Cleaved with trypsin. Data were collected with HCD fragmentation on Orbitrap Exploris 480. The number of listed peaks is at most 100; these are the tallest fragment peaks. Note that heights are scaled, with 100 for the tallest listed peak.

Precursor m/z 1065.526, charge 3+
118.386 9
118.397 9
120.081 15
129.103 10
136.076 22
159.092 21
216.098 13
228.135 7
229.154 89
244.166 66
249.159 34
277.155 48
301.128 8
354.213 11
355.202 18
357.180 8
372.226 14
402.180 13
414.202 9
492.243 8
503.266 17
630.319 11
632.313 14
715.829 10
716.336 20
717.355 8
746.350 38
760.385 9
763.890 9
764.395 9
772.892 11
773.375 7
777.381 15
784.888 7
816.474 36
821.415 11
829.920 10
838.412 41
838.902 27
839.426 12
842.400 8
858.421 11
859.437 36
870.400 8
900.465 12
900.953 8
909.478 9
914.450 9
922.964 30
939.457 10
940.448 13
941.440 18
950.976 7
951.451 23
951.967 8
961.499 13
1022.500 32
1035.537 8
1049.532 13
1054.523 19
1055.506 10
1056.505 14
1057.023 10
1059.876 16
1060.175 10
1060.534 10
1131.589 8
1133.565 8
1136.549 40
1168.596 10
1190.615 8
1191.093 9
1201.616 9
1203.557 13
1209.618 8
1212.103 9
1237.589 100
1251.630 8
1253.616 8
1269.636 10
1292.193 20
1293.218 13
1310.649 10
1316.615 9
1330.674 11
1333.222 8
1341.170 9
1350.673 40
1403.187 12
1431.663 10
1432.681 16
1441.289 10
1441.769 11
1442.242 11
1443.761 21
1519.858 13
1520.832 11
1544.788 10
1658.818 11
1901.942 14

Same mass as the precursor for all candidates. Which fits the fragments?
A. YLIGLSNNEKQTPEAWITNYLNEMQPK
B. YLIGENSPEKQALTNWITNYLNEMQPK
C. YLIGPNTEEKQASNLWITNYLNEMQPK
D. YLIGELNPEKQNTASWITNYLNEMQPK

Option B, YLIGENSPEKQALTNWITNYLNEMQPK.

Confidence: 90%
Peaks accounted for:
ion	m/z
y2	244.166
y3	372.226
y4	503.266
y5	632.313
y6	746.350
y7	859.437
y8	1022.500
y9	1136.549
y10	1237.589
y11	1350.673
y20 2+	1209.618
y24 2+	1403.187
b2	277.155
b7	777.381
b10	1131.589
b11 2+	630.319
b12	1330.674
b13	1443.761
b14	1544.788
b14 2+	772.892
b15	1658.818
b15 2+	829.920
b16 2+	922.964
b20 2+	1168.596
y1-H2O	129.103
y3-H2O	354.213
y3-NH3	355.202
y7-NH3	842.400
b14-H2O 2+	763.890
b14-NH3 2+	764.395
b15-NH3 2+	821.415
b16-NH3 2+	914.450
a2	249.159
precursor-NH3 3+	1059.876
TN internal	216.098
LN internal	228.135
NW internal	301.128
LNE internal	357.180
TNW internal	402.180
IGEN internal	414.202
imm(Y)	136.076
imm(W)	159.092